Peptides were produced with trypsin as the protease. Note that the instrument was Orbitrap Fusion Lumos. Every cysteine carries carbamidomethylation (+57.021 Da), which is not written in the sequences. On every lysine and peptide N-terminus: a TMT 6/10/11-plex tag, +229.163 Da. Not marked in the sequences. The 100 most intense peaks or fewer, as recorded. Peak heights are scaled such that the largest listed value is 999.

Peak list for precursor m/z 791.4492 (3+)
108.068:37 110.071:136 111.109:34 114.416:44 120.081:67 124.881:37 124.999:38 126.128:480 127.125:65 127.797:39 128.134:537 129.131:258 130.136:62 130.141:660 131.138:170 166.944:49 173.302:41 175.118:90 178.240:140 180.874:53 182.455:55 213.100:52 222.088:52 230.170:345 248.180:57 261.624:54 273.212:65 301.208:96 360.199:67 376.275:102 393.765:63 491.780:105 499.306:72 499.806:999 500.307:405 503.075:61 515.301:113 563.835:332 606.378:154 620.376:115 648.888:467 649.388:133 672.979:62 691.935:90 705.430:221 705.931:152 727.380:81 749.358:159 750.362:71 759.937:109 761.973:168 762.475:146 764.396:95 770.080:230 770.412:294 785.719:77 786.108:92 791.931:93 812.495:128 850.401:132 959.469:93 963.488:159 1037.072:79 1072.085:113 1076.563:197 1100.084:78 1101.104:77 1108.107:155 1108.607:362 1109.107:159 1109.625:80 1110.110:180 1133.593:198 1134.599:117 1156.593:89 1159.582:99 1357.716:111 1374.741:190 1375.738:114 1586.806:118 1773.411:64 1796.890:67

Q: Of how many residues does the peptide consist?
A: Its length is 18 residues.

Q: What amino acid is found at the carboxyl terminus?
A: Arginine (R)

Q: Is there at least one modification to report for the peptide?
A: Negative.

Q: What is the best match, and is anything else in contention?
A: AGAKPDQIGIITPYEGQR
Estimated confidence: firm

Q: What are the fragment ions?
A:
175.118  y1
360.199  y3
749.358  y6
850.401  y7
963.488  y8
1076.563  y9
1133.593  y10
1374.741  y12
1586.806  y14
301.208  b1
393.765  b4(2+)
499.806  b6(2+)
563.835  b7(2+)
620.376  b8(2+)
648.888  b9(2+)
705.430  b10(2+)
761.973  b11(2+)
812.495  b12(2+)
1357.716  y12-NH3
1109.625  b7-NH3
273.212  a1
230.170  cleaved tag
126.128  reporter ion
127.125  reporter ion
128.134  reporter ion
129.131  reporter ion
130.136  reporter ion
130.141  reporter ion
131.138  reporter ion
500.307  b6(2+) M+1
649.388  b9(2+) M+1
705.931  b10(2+) M+1
750.362  y6 M+1
762.475  b11(2+) M+1
1134.599  y10 M+1
1375.738  y12 M+1

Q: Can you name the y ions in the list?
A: y1, y3, y6, y7, y8, y9, y10, y12 and y14.

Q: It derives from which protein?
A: Upf1 domain-containing protein (UPF1, A0ABI8AFG5), residues 795 to 812.

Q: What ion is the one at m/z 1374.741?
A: The peak at m/z 1374.741 belongs to y12, i.e. the last 12 residues (QIGIITPYEGQR), charge 1+.

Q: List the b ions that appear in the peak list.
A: b1, b4, b6, b7, b8, b9, b10, b11 and b12.